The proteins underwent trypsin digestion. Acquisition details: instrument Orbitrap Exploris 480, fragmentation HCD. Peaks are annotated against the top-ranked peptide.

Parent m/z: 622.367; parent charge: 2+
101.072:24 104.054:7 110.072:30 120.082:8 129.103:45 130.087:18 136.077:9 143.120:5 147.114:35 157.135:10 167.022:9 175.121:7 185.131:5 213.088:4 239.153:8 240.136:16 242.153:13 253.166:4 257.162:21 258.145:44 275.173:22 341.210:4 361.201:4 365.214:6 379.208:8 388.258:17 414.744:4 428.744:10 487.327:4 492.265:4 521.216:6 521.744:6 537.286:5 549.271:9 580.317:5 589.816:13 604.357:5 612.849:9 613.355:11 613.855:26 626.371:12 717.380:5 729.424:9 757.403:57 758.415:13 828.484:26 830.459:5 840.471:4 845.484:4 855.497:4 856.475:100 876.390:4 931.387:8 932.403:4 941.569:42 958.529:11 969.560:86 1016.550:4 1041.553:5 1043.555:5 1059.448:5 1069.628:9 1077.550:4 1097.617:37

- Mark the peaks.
  - 856.475: b7
- 969.560: b8
- 757.403: b6
- 129.103: y1-H2O
- 258.145: y2-NH3
- 941.569: a8
- 1097.617: b9
- 147.114: y1
- 828.484: a7
- 613.855: precursor-NH3^2+
- 101.072: Imm-Q
- 275.173: y2
- 257.162: y2-H2O
- 130.087: y1-NH3
- 388.258: y3
- 242.153: int IQ
- 626.371: b5
- 613.355: precursor-H2O^2+
- 428.744: b7^2+
- 1069.628: a9
- 379.208: b6^2+
- 104.054: Imm-M
- 253.166: b2-NH3
- 414.744: y7-NH3^2+
- 845.484: y7
- 487.327: y4

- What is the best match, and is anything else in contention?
  LRELNMVIQK
Estimated probability: 0.99
Close rivals: none close

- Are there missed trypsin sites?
  The missed-cleavage count is 1, with no cut after R2.

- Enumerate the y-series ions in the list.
  y1, y2, y3, y4 and y7.

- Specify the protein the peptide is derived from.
  Uncharacterized protein (C3Y92_05480, A0A4V0YQL5, Solidesulfovibrio carbinolicus), residues 99 to 108.

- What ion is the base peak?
  Identity of m/z 856.475: b7 - the first 7 residues (LRELNMV), charge 1+.